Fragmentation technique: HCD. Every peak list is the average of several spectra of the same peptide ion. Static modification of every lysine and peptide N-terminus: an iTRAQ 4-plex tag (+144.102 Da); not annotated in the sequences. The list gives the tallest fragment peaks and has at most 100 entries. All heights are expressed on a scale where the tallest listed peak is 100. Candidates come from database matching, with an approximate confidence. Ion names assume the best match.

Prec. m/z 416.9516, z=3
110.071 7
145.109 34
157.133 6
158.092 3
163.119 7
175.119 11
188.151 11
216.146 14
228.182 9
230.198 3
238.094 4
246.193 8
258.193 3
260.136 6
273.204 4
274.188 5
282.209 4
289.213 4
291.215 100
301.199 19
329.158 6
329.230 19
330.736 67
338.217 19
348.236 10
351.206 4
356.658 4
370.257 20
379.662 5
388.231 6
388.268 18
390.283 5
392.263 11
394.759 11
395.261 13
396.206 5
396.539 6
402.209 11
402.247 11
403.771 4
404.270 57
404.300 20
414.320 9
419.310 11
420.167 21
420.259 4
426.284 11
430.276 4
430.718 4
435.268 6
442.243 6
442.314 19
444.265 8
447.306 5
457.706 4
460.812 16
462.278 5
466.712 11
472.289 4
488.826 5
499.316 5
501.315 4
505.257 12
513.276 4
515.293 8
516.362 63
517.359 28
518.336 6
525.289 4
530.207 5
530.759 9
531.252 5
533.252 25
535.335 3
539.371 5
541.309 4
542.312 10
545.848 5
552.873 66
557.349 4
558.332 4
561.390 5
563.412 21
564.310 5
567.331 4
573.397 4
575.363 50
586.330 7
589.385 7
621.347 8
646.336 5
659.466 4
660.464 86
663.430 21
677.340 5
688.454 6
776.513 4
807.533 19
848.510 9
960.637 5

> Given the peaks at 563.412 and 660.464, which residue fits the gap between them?
Between the peaks lies a gap of 97.052, matching proline (P), for which the residue mass is 97.053.

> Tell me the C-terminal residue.
It is lysine (K).

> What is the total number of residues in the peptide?
7 residues.

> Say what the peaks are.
[(291.215, "y1 +K"), (563.412, "y2 +K"), (282.209, "y2++"), (660.464, "y3 +P"), (330.736, "y3++"), (807.533, "y4 +F"), (404.270, "y4++"), (460.812, "y5++ +L"), (517.359, "y6++ +L"), (216.146, "b1 +A"), (329.230, "b2 +L"), (442.314, "b3 +L"), (589.385, "b4 +F"), (273.204, "y1-H2O"), (274.188, "y1-NH3"), (188.151, "a1"), (414.320, "a3"), (561.390, "a4"), (145.109, "tag ion")]

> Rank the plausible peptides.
{"ALLFPKK": 0.99}

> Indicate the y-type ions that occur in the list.
y1, y2, y3, y4, y5 and y6.

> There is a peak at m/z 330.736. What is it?
At m/z 330.736: y3++, corresponding to the last 3 residues (PKK), charge 2+.